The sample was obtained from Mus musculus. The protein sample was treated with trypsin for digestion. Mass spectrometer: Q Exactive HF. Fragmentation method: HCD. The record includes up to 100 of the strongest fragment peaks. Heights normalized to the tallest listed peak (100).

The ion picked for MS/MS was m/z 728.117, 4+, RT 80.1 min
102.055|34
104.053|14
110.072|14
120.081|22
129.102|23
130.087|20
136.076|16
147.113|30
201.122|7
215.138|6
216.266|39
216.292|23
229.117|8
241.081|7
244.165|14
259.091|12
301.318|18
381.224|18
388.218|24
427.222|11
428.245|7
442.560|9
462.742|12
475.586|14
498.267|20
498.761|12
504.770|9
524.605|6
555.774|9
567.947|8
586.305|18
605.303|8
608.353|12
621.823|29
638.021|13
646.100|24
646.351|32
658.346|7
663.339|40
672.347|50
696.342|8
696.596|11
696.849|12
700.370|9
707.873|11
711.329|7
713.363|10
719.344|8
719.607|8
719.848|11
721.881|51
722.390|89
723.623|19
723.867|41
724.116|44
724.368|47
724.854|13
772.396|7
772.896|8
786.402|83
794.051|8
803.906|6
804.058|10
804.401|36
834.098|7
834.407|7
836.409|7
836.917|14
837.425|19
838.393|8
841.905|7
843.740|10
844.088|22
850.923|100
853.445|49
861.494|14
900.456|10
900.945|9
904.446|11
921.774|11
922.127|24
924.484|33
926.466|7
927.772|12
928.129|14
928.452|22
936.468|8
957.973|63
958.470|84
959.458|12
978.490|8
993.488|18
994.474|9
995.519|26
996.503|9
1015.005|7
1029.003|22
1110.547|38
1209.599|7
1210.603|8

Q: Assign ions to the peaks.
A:
* 147.11 = y(1) +K
* 381.22 = y(3) +PH
* 608.35 = y(5) +AR
* 853.45 = y(7) +MN
* 427.22 = y(7)^2
* 924.48 = y(8) +A
* 462.74 = y(8)^2
* 995.52 = y(9) +A
* 498.27 = y(9)^2
* 1110.55 = y(10) +D
* 555.77 = y(10)^2
* 1209.60 = y(11) +V
* 605.30 = y(11)^2
* 834.41 = y(15)^2
* 504.77 = b(9)^2
* 586.31 = b(10)^2 +Y
* 621.82 = b(11)^2 +A
* 672.35 = b(12)^2 +T
* 721.88 = b(13)^2 +V
* 786.40 = b(14)^2 +E
* 524.61 = b(14)^3
* 850.92 = b(15)^2 +E
* 900.46 = b(16)^2 +V
* 957.97 = b(17)^2 +D
* 993.49 = b(18)^2 +A
* 1029.00 = b(19)^2 +A
* 843.74 = b(23)^3
* 921.77 = b(25)^3 +PH
* 129.10 = y(1)-H2O
* 130.09 = y(1)-NH3
* 836.41 = y(7)-NH3
* 978.49 = y(9)-NH3
* 663.34 = b(12)-H2O^2
* 713.36 = b(13)-NH3^2
* 841.91 = b(15)-H2O^2
* 723.62 = p-H2O^4
* 723.87 = p-NH3^4
* 201.12 = int(VT)
* 229.12 = int(VE)
* 241.08 = int(EE-H2O)
* 259.09 = int(EE)
* 102.06 = imm. E
* 104.05 = imm. M
* 110.07 = imm. H
* 120.08 = imm. F
* 136.08 = imm. Y
* 724.12 = p-NH3^4 isotope
* 724.37 = p-NH3^4 2nd isotope
* 958.47 = b(17)^2 isotope
* 1210.60 = y(11) isotope

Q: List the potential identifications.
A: RSRGFGFVTYATVEEVDAAMNARPHK (99%)

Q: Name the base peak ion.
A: m/z 850.923 represents b(15)^2, namely the first 15 residues (RSRGFGFVTYATVEE), charge 2+.